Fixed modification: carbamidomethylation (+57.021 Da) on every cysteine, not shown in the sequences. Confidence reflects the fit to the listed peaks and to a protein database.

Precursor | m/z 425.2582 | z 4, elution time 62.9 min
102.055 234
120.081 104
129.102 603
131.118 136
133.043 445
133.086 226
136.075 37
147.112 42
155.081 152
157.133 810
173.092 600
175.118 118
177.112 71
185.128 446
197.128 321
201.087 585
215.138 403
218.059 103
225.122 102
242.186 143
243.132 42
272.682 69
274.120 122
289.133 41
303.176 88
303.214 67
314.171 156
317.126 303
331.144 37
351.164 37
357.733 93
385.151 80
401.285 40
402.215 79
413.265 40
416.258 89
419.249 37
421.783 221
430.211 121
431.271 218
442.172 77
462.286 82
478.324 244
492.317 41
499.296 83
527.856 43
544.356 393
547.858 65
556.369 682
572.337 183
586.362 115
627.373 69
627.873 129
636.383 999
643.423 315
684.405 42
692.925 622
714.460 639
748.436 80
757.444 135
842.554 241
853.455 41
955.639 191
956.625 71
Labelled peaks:
m/z 147.11: y1 +K
m/z 303.21: y2 +R
m/z 431.27: y3 +Q
m/z 544.36: y4 +L
m/z 272.68: y4²⁺
m/z 643.42: y5 +V
m/z 714.46: y6 +A
m/z 357.73: y6²⁺
m/z 842.55: y7 +K
m/z 421.78: y7²⁺
m/z 955.64: y8 +L
m/z 478.32: y8²⁺
m/z 527.86: y9²⁺ +V
m/z 556.37: y10²⁺ +G
m/z 636.38: y11²⁺ +C
m/z 692.93: y12²⁺ +L
m/z 462.29: y12³⁺
m/z 757.44: y13²⁺ +E
m/z 185.13: b2 +LA
m/z 314.17: b3 +E
m/z 129.10: y1-H2O
m/z 413.27: y7-NH3²⁺
m/z 547.86: y10-NH3²⁺
m/z 627.87: y11-NH3²⁺
m/z 684.41: y12-NH3²⁺
m/z 748.44: y13-H2O²⁺
m/z 157.13: a2
m/z 173.09: internal AE-CO
m/z 201.09: internal AE
m/z 215.14: internal EL-CO
m/z 218.06: internal CG
m/z 225.12: internal EL-H2O
m/z 242.19: internal LK
m/z 243.13: internal EL
m/z 274.12: internal LC
m/z 317.13: internal CGV
m/z 331.14: internal LCG
m/z 430.21: internal LCGV
m/z 102.06: E immonium
m/z 133.04: C(cam) immonium
Proposed sequence: LAELCGVLKAVLQRK, probability 0.99
Modified residues: only the fixed ones | Protein match: Importin-4 (IPO4, Q8TEX9) | Organism: Homo sapiens | Neutral mass: 1697.004 Da

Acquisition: Biological source: Homo sapiens. The protease used was trypsin. Fragmentation type: HCD.